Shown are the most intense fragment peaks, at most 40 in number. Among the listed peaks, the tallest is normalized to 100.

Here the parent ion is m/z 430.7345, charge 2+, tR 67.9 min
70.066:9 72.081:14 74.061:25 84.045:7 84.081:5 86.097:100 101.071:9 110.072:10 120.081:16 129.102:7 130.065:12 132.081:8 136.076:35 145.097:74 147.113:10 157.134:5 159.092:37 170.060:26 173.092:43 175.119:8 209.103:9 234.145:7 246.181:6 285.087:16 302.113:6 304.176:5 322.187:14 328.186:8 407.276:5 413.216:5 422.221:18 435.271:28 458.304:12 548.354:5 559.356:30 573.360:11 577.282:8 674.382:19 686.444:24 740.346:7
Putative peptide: WDTGLIR
Reliability: confident, 99%
Modified residues: none
Intensity explained: 36%
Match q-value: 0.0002
Protein match: Ornithine aminotransferase (CNAG_05134, J9VP99)
Neutral mass: 859.454 Da
Assigned peaks: imm(T) (74.061) | imm(L/I) (86.097) | imm(W) (159.092) | y1 (175.119) | b2 (302.113) | prec-NH3(2+) (422.221) | y4 (458.304) | y5 (559.356) | y6 (674.382)

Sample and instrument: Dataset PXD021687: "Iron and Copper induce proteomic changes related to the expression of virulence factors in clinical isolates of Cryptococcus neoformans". The analysed material came from Cryptococcus neoformans VNI. Sample conditions: strain: clinical isolate 2807 (VNI); material: cytoplasmic protein extract of yeast cells; medium: minimal medium. Enzyme: trypsin. Acquired on Q Exactive HF.